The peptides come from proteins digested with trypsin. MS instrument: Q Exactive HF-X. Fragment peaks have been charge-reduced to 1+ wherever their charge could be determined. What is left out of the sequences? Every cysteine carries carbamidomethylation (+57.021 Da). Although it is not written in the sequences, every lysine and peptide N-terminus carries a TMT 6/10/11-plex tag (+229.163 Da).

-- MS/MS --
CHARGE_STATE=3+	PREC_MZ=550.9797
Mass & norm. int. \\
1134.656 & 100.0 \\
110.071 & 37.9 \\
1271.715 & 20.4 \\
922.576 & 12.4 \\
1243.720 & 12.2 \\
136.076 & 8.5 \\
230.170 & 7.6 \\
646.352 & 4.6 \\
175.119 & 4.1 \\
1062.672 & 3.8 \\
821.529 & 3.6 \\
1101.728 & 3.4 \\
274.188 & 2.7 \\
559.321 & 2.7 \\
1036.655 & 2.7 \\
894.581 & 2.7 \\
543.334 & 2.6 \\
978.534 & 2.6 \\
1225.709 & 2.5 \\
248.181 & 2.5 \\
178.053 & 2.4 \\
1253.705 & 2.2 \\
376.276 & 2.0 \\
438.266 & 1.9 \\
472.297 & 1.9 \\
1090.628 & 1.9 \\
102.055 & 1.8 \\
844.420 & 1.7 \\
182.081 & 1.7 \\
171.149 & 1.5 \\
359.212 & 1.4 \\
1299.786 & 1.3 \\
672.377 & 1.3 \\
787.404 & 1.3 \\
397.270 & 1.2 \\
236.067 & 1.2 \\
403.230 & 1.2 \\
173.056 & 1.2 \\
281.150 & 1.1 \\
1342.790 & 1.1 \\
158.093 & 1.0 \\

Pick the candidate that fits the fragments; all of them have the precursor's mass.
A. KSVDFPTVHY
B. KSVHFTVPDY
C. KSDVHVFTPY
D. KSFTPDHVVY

The answer is D. For the b and y ions, the match counts are 1 for A, 1 for B, 1 for C and 6 for D.

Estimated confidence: 0.95
Peak labels:
1134.656 → b6+
110.071 → H immonium
1271.715 → b7+
922.576 → b4+
1243.720 → a7+
136.076 → Y immonium
230.170 → intact tag
821.529 → b3+
559.321 → b6-NH3++
894.581 → a4+
1253.705 → b7-H2O+
182.081 → y1+
281.150 → y2+